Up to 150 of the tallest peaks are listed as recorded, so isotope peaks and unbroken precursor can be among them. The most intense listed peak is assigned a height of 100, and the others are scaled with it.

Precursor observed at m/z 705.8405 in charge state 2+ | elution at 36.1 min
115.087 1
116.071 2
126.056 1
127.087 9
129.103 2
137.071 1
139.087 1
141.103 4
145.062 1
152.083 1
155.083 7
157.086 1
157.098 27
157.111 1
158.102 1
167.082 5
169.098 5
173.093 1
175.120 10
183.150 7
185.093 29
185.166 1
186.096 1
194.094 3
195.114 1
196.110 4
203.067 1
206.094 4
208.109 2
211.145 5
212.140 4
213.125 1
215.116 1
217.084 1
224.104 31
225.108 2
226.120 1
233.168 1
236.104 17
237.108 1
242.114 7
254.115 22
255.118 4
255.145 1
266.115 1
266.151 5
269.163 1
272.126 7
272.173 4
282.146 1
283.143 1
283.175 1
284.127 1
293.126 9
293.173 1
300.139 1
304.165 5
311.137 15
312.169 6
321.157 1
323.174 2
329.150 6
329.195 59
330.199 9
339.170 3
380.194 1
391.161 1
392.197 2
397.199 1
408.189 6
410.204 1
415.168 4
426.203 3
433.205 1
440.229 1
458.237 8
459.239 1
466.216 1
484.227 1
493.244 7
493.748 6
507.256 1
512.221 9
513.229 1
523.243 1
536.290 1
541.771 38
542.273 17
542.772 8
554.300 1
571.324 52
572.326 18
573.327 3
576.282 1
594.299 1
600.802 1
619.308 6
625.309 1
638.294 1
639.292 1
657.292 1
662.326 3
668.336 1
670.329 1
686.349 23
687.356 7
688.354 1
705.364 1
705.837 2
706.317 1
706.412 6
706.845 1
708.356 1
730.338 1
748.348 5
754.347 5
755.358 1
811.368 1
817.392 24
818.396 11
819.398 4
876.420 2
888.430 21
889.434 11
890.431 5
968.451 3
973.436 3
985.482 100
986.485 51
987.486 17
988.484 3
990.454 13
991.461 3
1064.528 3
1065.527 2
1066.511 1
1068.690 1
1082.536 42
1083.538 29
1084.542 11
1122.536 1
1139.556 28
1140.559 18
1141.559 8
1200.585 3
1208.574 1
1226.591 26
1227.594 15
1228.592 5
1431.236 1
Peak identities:
- internal GP-CO, 127.087
- internal PA-CO, 141.103
- internal SG, 145.062
- internal GP, 155.083
- a2+, 157.098
- y1-H2O+, 157.111
- a2+ isotope, 158.102
- b2-H2O+, 167.082
- internal PA, 169.098
- y1+, 175.120
- b2+, 185.093
- b2+ isotope, 186.096
- internal PP, 195.114
- internal PSG-H2O, 224.104
- internal PSG-H2O isotope, 225.108
- internal PSG, 242.114
- b3-H2O+, 254.115
- b3-H2O+ isotope, 255.118
- y2-NH3+, 255.145
- internal EGP-H2O, 266.115
- internal PPA, 266.151
- b3+, 272.126
- y2+, 272.173
- internal EGP, 284.127
- internal PAM, 300.139
- b4-H2O+, 311.137
- y3-NH3+, 312.169
- internal GPPA, 323.174
- b4+, 329.150
- y3+, 329.195
- y3+ isotope, 330.199
- internal PSGP, 339.170
- b5-H2O+, 408.189
- internal PAMD, 415.168
- b5+, 426.203
- y4-H2O+, 440.229
- y4+, 458.237
- y4+ isotope, 459.239
- y9++, 493.244
- y9++ isotope, 493.748
- internal PSGPPA, 507.256
- internal PPAMD, 512.221
- y10++, 541.771
- y10++ isotope, 542.273
- y10++ 2nd isotope, 542.772
- y5-NH3+, 554.300
- y5+, 571.324
- y5+ isotope, 572.326
- y5+ 2nd isotope, 573.327
- b7-H2O+, 576.282
- internal PPAMDL, 625.309
- internal PAMDLE, 657.292
- y13++, 662.326
- y6-H2O+, 668.336
- y6+, 686.349
- y6+ isotope, 687.356
- y6+ 2nd isotope, 688.354
- precursor++, 705.837
- y7+, 817.392
- y7+ isotope, 818.396
- y7+ 2nd isotope, 819.398
- y8+, 888.430
- y8+ isotope, 889.434
- y8+ 2nd isotope, 890.431
- y9-NH3+, 968.451
- y9+, 985.482
- y9+ isotope, 986.485
- y9+ 2nd isotope, 987.486
- y9+ 3rd isotope, 988.484
- y10-H2O+, 1064.528
- y10-H2O+ isotope, 1065.527
- y10+, 1082.536
- y10+ isotope, 1083.538
- y10+ 2nd isotope, 1084.542
- y11-NH3+, 1122.536
- y11+, 1139.556
- y11+ isotope, 1140.559
- y11+ 2nd isotope, 1141.559
- y12-H2O+, 1208.574
- y12+, 1226.591
- y12+ isotope, 1227.594
- y12+ 2nd isotope, 1228.592
Best hit: SPSGPPAMDLEGPR (0.99)
Formula: C59H95N17O21S | Theoretical neutral mass: 1409.6609 Da | Error: +3.9 ppm | Cleavages seen: 13 of 13 | Protein match: Amyloid-beta A4 precursor protein-binding family A member 3 (APBA3, O96018) | Residues: 9-22 | Species: Homo sapiens | Order taken from the database: none

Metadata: The sample comes from Homo sapiens. Proteins were proteolysed with trypsin. Fragmentation used: HCD.